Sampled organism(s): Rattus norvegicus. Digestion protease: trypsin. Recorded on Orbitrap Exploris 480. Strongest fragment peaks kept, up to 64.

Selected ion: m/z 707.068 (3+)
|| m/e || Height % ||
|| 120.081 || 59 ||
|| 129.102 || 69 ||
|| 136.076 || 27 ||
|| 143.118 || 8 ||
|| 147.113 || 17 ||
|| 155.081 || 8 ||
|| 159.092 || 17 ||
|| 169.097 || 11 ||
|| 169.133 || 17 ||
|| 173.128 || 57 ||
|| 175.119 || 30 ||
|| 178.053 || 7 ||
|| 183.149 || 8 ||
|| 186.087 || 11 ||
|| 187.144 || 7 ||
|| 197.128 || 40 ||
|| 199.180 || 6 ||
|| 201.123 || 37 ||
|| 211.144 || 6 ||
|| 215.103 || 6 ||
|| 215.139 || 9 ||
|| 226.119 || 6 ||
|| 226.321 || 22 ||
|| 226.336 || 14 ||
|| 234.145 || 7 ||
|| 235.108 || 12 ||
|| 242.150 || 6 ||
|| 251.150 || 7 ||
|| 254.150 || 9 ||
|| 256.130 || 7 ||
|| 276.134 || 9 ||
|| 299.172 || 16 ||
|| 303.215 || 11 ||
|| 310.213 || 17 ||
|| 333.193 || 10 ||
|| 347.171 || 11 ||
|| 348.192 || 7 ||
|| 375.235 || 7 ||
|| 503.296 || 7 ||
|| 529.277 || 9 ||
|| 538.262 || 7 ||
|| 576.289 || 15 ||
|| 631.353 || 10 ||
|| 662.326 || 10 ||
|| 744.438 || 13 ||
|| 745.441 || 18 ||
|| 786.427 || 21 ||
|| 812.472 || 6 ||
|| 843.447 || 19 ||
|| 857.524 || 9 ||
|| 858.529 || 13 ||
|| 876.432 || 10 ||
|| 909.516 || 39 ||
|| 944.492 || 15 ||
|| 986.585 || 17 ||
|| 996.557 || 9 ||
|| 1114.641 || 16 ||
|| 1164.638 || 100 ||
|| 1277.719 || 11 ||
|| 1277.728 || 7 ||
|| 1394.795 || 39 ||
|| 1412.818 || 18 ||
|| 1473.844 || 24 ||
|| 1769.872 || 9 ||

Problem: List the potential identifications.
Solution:
  TVFAGAVPVLPASPPPKDSLR	99%

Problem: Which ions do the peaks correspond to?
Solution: immonium F at 120.081, a2 at 173.128, y1 at 175.119, b2 at 201.123, internal PAS at 256.130, internal FAG at 276.134, internal AGAV at 299.172, internal PVL at 310.213, internal FAGA at 347.171, b3 at 348.192, y3 at 375.235, b6-H2O at 529.277, y8 at 909.516, y9 at 996.557, y11 at 1164.638, y12 at 1277.719, y14 at 1473.844